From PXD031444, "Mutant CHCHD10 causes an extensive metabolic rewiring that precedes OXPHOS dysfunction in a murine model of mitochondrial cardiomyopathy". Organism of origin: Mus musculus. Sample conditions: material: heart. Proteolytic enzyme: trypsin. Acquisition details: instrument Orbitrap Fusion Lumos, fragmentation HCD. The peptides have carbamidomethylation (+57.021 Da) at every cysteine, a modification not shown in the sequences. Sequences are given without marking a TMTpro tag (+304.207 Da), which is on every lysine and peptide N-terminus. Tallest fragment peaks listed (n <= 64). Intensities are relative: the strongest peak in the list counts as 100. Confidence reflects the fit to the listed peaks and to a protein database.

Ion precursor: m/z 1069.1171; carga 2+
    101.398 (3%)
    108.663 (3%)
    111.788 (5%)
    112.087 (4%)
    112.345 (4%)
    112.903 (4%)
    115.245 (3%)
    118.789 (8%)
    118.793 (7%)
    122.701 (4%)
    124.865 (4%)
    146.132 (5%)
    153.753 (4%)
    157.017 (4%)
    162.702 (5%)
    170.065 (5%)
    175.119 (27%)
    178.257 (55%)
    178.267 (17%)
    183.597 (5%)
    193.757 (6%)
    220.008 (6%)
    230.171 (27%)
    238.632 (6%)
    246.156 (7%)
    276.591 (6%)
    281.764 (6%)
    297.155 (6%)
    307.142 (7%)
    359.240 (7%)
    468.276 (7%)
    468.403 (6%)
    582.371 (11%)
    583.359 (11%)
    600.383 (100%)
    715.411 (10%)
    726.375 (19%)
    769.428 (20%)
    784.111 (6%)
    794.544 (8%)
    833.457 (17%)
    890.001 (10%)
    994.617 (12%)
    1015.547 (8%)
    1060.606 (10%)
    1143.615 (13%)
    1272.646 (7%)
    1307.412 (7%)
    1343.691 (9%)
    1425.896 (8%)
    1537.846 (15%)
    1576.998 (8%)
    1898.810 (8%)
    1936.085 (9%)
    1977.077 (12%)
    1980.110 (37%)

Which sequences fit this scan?
GKAEQQTADQLLAR, probability 99%

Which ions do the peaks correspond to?
112.087 immonium R-NH3, 175.119 y1, 246.156 y2, 359.240 y3, 583.359 y5-NH3, 600.383 y5, 715.411 y6, 769.428 b9++, 794.544 b2, 833.457 b10++, 890.001 b11++, 994.617 b4, 1015.547 y9, 1060.606 precursor-NH3++, 1143.615 y10, 1272.646 y11, 1343.691 y12, 1537.846 b9

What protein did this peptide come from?
Laminin subunit gamma-1 (Lamc1, P02468), residues 1326 to 1339.

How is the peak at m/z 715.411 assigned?
That's y6 at m/z 715.411, in other words the last 6 residues (DQLLAR), charge 1+.

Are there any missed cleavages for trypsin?
The sequence shows 1: after K2.